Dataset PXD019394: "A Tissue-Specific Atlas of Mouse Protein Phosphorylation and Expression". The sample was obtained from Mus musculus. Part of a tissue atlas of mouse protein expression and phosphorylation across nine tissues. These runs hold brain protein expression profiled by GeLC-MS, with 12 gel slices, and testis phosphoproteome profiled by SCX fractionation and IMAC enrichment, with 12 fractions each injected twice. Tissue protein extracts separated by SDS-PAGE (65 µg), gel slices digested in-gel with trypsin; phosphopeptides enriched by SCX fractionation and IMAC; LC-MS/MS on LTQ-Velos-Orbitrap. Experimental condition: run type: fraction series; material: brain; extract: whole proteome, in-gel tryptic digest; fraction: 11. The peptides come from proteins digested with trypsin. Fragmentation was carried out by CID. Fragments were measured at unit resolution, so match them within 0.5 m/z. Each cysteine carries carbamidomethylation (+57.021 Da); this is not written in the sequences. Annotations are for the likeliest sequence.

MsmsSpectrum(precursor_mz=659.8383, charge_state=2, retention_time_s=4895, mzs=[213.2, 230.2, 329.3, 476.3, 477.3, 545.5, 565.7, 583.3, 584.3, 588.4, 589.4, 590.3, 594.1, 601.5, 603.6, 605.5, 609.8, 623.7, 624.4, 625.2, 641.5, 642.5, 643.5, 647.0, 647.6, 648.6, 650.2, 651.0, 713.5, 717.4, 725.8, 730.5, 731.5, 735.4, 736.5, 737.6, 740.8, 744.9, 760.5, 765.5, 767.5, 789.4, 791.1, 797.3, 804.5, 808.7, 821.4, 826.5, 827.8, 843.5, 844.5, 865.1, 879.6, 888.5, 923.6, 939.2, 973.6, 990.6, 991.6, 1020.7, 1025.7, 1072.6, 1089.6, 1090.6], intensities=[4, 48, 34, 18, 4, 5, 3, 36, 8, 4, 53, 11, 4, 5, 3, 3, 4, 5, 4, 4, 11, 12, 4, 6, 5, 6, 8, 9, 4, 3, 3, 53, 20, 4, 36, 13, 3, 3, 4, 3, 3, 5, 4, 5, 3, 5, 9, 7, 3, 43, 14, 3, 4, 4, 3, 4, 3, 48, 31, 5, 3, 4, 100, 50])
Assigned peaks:
  213.2 y2-NH3
  230.2 y2
  329.3 y3
  476.3 y4
  477.3 y4 isotope
  583.3 b5
  584.3 b5 isotope
  589.4 y5
  590.3 y5 isotope
  651.0 p-H2O++
  730.5 b6
  731.5 b6 isotope
  736.5 y6
  737.6 y6 isotope
  826.5 b7-NH3
  843.5 b7
  844.5 b7 isotope
  990.6 b8
  991.6 b8 isotope
  1072.6 b9-NH3
  1089.6 b9
  1090.6 b9 isotope
Proposed peptide: PEENIFLFVPN
Confidence: very strong
Other possibilities: none
Precursor mass error: +1.2 ppm
Protein match: CDP-diacylglycerol--inositol 3-phosphatidyltransferase (Cdipt, Q8VDP6)
Location: 2-12
Species: Mus musculus
Precursor neutral mass: 1317.662 Da
Specificity: one end was not made by the enzyme